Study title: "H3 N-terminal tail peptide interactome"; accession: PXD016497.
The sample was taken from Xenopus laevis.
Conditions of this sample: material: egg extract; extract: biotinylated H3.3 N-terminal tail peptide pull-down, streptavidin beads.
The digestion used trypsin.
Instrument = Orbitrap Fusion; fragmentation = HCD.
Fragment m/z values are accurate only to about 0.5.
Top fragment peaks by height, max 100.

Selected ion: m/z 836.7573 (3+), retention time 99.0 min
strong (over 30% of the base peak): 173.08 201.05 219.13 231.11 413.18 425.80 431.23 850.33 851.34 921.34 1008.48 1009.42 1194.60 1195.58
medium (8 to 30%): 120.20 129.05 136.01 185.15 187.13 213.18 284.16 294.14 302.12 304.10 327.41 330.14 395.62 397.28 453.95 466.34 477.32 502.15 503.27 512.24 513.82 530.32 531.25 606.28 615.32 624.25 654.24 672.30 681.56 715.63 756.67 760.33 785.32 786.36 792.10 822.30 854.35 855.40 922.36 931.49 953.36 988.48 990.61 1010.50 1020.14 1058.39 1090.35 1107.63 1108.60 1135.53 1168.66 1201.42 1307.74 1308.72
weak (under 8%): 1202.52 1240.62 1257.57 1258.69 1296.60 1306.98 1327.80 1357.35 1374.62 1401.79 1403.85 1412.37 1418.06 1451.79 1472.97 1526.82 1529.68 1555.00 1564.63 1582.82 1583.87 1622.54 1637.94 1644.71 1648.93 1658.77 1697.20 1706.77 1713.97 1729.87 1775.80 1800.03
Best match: TVTEVPADIGSMLSVSAPEFGTTAK
P(correct): 0.99
Monoisotopic mass: 2507.2465 Da | Mass error: +1.4 ppm | Explained intensity: 50% | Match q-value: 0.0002 | From protein: protein PRRC2C isoform X1 (prrc2c.L, A0A8J0UXG1) | Position in protein: 2016-2040 | Species: Xenopus laevis
Fragment assignments:
  850.33 y8
  1008.48 y10
  851.34 y8 isotope
  173.08 a2
  1194.60 y12
  1009.42 y10 isotope
  201.05 b2
  413.18 b4-H2O
  431.23 b4
  921.34 y9
  425.80 y8++
  129.05 y1-H2O
  284.16 b3-H2O
  785.32 a8 or b16-H2O++
  512.24 b5-H2O
  1107.63 y11
  530.32 b5
  120.20 immonium F
  922.36 y9 isotope
  606.28 y6-H2O
  624.25 y6
  477.32 y5
  1108.60 y11 isotope
  654.24 y13++
  302.12 b3
  1201.42 b12
  1307.74 y13
  792.10 y16++
  1202.52 b12 isotope
  1296.60 b13-H2O
  1401.79 b14
  1582.82 y16
  1658.77 b17